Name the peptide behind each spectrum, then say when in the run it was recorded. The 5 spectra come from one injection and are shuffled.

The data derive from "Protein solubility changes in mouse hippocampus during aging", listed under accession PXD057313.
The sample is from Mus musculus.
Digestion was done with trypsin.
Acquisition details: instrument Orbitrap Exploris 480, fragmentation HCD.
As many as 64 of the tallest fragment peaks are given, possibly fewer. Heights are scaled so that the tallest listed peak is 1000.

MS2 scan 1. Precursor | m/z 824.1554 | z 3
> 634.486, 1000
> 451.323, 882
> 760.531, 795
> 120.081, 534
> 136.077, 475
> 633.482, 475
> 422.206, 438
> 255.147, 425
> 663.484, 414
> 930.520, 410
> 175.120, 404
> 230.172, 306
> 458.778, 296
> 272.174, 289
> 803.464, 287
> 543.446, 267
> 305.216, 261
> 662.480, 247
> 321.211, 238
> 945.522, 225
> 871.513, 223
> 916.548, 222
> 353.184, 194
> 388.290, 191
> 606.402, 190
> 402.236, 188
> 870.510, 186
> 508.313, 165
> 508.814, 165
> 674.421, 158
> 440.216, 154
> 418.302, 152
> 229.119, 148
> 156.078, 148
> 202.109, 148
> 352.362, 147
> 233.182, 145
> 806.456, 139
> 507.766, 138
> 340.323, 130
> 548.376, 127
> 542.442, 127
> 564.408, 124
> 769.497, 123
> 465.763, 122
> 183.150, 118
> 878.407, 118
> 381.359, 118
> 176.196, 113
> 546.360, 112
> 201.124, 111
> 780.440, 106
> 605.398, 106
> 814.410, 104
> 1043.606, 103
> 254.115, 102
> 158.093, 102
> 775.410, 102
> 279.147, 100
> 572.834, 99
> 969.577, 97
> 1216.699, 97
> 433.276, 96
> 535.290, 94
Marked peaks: 451.323 -> y1 | 930.520 -> y5 | 465.763 -> y5^2 | 1043.606 -> y6 | 433.276 -> b1 | 546.360 -> b2 | 674.421 -> b3 | 803.464 -> b4 | 916.548 -> b5 | 305.216 -> intact tag
Call: [TMTpro]-QIQELVEAIVLPMNHK[TMTpro]
How sure: 0.99
Eluted at 91.6 min

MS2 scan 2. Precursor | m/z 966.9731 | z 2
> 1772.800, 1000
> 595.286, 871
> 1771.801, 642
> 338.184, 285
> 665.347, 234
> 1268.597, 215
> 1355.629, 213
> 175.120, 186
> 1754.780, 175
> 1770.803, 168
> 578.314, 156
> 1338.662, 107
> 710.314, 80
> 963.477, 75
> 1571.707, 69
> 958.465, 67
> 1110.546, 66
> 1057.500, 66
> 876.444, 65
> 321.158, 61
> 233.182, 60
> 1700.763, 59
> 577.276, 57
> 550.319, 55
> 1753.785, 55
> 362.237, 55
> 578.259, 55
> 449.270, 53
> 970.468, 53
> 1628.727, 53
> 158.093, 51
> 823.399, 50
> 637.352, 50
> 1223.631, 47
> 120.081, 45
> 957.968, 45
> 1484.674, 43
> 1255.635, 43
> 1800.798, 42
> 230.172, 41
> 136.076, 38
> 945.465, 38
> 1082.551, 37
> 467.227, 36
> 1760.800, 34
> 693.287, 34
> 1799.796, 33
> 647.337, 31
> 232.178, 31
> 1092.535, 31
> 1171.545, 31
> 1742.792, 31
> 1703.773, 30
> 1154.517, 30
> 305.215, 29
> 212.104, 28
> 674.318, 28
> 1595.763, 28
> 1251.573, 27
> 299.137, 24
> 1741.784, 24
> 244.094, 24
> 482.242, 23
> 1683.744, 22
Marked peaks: 175.120 -> y1 | 338.184 -> y2 | 467.227 -> y3 | 595.286 -> y4 | 710.314 -> y5 | 823.399 -> y6 | 970.468 -> y7 | 1057.500 -> y8 | 1171.545 -> y9 | 1268.597 -> y10 | 1355.629 -> y11 | 1484.674 -> y12 | 1571.707 -> y13 | 362.237 -> b1 | 449.270 -> b2 | 578.314 -> b3 | 665.347 -> b4 | 876.444 -> b6 | 963.477 -> b7 | 1110.546 -> b8 | 1223.631 -> b9 | 1338.662 -> b10 | 1595.763 -> b12 | 158.093 -> y1-17 | 321.158 -> y2-17 | 577.276 -> y4-18 | 578.259 -> y4-17 | 693.287 -> y5-17 | 1154.517 -> y9-17 | 1251.573 -> y10-17 | 647.337 -> b4-18 | 945.465 -> b7-18 | 1092.535 -> b8-18 | 1741.784 -> b13-17 | 550.319 -> a3 | 637.352 -> a4 | 1082.551 -> a8 | 957.968 -> prec-18^2 | 958.465 -> prec-17^2 | 212.104 -> int(PN) | 244.094 -> int(DQ) | 299.137 -> int(SPN) | 674.318 -> int(PNSFLD) | 120.081 -> Imm-F | 136.076 -> Imm-Y | 305.215 -> intact tag | 1742.792 -> b13-17 13C
Call: [TMTpro]-GSESPNSFLDQEYR
How sure: 0.99
Eluted at 89.1 min

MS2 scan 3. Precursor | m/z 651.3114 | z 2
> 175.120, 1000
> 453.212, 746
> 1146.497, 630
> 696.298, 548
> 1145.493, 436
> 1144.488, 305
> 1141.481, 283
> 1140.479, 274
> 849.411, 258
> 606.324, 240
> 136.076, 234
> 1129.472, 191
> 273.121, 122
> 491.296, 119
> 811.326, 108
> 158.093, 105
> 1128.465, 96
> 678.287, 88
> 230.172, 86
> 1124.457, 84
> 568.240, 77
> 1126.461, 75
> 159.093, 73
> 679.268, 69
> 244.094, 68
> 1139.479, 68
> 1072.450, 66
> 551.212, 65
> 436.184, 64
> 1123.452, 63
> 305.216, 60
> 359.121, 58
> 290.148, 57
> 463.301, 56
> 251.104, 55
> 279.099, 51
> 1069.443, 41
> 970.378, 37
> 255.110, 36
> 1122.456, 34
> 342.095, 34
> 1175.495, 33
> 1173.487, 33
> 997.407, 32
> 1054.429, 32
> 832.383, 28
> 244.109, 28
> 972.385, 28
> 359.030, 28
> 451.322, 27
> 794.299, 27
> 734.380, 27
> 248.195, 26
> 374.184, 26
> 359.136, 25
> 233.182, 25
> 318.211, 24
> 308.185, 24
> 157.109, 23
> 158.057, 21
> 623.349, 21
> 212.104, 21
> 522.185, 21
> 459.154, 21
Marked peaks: 175.120 -> y1 | 290.148 -> y2 | 453.212 -> y3 | 568.240 -> y4 | 696.298 -> y5 | 811.326 -> y6 | 491.296 -> b1 | 606.324 -> b2 | 734.380 -> b3 | 849.411 -> b4 | 157.109 -> y1-18 | 158.093 -> y1-17 | 273.121 -> y2-17 | 436.184 -> y3-17 | 551.212 -> y4-17 | 678.287 -> y5-18 | 679.268 -> y5-17 | 794.299 -> y6-17 | 832.383 -> b4-17 | 463.301 -> a1 | 244.094 -> int(DQ) | 251.104 -> int(DY-28) | 279.099 -> int(DY) | 359.121 -> int(DQD) | 522.185 -> int(DQDY) | 136.076 -> Imm-Y | 159.093 -> Imm-W | 305.216 -> intact tag
Call: [TMTpro]-WDQDYDR
How sure: 0.99
Eluted at 61.6 min

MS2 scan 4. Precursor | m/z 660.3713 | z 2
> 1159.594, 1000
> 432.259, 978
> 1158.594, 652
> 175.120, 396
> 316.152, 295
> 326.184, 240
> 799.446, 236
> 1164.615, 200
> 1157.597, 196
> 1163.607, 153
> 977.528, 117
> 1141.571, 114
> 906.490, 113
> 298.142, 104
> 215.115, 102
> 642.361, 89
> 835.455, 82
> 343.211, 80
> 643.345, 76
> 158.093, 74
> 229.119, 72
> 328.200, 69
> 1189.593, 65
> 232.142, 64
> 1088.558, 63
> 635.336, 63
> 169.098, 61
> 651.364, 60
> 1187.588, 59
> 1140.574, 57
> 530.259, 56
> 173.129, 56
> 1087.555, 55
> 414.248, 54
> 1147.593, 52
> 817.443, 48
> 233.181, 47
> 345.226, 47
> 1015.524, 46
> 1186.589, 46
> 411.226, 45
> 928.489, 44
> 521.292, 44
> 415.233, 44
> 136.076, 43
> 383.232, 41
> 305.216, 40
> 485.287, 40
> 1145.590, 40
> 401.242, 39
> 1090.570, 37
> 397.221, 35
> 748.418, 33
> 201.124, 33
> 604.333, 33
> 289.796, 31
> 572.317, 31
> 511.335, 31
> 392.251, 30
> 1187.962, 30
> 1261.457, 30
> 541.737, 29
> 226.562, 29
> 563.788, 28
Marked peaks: 175.120 -> y1 | 343.211 -> y3 | 414.248 -> y4 | 485.287 -> y5 | 572.317 -> y6 | 799.446 -> y9 | 928.489 -> y10 | 392.251 -> b1 | 521.292 -> b2 | 635.336 -> b4 | 748.418 -> b5 | 835.455 -> b6 | 906.490 -> b7 | 977.528 -> b8 | 158.093 -> y1-17 | 326.184 -> y3-17 | 397.221 -> y4-17 | 817.443 -> b6-18 | 651.364 -> prec-18^2 | 305.216 -> intact tag
Call: [TMTpro]-SEGGLSAAPAR
How sure: 0.99
Eluted at 31.8 min

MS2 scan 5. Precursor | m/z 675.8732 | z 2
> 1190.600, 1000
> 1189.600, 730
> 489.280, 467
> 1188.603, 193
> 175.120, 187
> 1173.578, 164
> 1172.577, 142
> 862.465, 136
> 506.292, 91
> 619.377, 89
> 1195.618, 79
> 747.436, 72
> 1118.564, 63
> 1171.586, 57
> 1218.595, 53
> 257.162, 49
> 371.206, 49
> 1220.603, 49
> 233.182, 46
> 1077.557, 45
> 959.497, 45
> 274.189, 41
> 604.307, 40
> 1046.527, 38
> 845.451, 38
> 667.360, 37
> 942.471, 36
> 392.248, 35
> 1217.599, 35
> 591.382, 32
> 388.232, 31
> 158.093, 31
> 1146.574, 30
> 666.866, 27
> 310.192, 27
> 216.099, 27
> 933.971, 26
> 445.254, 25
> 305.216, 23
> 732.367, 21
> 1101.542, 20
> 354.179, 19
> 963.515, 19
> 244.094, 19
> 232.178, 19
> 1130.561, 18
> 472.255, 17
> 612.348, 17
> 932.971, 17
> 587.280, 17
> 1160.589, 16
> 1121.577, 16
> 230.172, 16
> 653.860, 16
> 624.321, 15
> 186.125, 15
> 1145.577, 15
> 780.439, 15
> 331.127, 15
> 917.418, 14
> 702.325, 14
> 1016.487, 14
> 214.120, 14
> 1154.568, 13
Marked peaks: 175.120 -> y1 | 274.189 -> y2 | 388.232 -> y3 | 489.280 -> y4 | 604.307 -> y5 | 732.367 -> y6 | 845.451 -> y7 | 959.497 -> y8 | 392.248 -> b1 | 506.292 -> b2 | 619.377 -> b3 | 747.436 -> b4 | 862.465 -> b5 | 963.515 -> b6 | 1077.557 -> b7 | 158.093 -> y1-17 | 257.162 -> y2-17 | 371.206 -> y3-17 | 472.255 -> y4-17 | 587.280 -> y5-17 | 942.471 -> y8-17 | 591.382 -> a3 | 666.866 -> prec-18^2 | 667.360 -> prec-17^2 | 331.127 -> int(DTN) | 305.216 -> intact tag
Call: [TMTpro]-SNLQDTNVR
How sure: 0.99
Eluted at 30.2 min